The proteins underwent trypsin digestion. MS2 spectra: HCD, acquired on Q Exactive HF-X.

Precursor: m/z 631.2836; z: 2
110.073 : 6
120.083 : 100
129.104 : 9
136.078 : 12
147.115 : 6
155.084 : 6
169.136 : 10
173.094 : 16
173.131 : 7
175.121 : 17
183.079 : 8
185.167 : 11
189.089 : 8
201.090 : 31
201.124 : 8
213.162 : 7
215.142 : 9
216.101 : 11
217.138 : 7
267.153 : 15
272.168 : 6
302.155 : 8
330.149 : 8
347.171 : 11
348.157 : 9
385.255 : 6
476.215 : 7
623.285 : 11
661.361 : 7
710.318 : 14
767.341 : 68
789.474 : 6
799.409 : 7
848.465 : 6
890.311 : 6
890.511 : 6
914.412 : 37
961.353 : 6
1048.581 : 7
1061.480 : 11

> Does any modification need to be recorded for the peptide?
No, there is none to report.

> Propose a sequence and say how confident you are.
EAFFGSFEGDR
Assignment confidence: 99%
Could also be: none in contention

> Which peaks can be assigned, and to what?
175.121 [y1]; 347.171 [y3]; 476.215 [y4]; 623.285 [y5]; 710.318 [y6]; 767.341 [y7]; 914.412 [y8]; 1061.480 [y9]; 201.090 [b2]; 348.157 [b3]; 183.079 [b2-H2O]; 330.149 [b3-H2O]; 173.094 [a2]; 120.083 [imm. F]

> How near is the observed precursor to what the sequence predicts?
Error in ppm: +9.1 (calculated m/z 631.2778).